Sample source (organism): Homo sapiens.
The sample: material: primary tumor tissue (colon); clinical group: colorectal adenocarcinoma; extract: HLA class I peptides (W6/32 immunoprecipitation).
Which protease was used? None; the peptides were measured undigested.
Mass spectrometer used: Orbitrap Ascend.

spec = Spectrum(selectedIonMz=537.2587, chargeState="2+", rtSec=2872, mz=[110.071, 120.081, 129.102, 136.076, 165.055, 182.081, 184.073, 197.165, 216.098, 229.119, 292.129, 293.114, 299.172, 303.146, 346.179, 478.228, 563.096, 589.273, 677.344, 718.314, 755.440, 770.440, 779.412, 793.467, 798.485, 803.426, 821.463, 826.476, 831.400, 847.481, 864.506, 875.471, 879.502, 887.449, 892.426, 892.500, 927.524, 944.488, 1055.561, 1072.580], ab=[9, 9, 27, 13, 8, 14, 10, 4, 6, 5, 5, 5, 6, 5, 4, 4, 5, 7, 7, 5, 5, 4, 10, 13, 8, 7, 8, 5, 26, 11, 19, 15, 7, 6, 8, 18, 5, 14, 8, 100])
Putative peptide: MKAAFQSQY, probable
Formula: C48H72N12O14S
Precursor error: +1.6 ppm
Intensity explained: 13%
Cleavages seen: 2 of 8
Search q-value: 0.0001
From protein: ATP-dependent RNA helicase DDX42 (DDX42, Q86XP3)
Precursor neutral mass: 1072.503 Da
Ions assigned: 120.08 [immonium F], 136.08 [immonium Y], 182.08 [y(1)], 292.13 [y(2)-H2O], 293.11 [y(2)-NH3], 677.34 [b(6)], 892.43 [b(8)]